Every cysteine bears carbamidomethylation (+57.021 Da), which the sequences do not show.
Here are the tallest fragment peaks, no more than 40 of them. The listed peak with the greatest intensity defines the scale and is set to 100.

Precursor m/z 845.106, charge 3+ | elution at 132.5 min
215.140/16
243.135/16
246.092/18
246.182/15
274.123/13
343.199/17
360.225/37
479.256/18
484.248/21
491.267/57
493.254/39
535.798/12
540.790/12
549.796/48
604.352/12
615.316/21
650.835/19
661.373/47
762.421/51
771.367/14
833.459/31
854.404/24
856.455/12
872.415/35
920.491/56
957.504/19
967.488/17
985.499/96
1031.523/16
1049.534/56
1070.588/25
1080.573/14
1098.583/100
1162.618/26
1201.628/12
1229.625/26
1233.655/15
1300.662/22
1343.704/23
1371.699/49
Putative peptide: EIGREGETLLMAAIESATGIMNVK [99%]
Mods: none
Elemental formula: C107H185N29O37S2
Explained intensity: 97%
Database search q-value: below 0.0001
Source protein: Citrate lyase subunit beta (citE, D5RB16)
Protein positions: 118-141
Taxon: Fusobacterium nucleatum
Neutral mass: 2532.296 Da
Order not fixed by the main ion series: E1-I2, G3-E7, V23-K24
Annotation: 215.140 [a(2)], 243.135 [b(2)], 246.092 [internal MN], 246.182 [y(2)], 274.123 [internal MAA], 343.199 [y(3)-17], 360.225 [y(3)], 484.248 [b(9)-18^2], 491.267 [y(4)], 493.254 [b(9)^2], 540.790 [b(10)-18^2], 549.796 [b(10)^2], 604.352 [y(5)], 615.316 [b(11)^2], 650.835 [b(12)^2], 661.373 [y(6)], 762.421 [y(7)], 771.367 [b(7)], 833.459 [y(8)], 854.404 [b(8)-18], 872.415 [b(8)], 920.491 [y(9)], 957.504 [a(9)], 967.488 [b(9)-18], 985.499 [b(9)], 1031.523 [y(10)-18], 1049.534 [y(10)], 1070.588 [a(10)], 1080.573 [b(10)-18], 1098.583 [b(10)], 1162.618 [y(11)], 1201.628 [a(11)], 1229.625 [b(11)], 1233.655 [y(12)], 1300.662 [b(12)], 1343.704 [a(13)], 1371.699 [b(13)]

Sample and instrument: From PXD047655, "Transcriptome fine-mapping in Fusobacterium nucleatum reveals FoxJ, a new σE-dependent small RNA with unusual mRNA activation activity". The specimen is from Fusobacterium nucleatum subsp. nucleatum ATCC 23726. Conditions of this sample: strain: ATCC 23726; material: cells; genome: NZ_CP028109.1. Digestion was done with trypsin. Instrument: Orbitrap Fusion, HCD.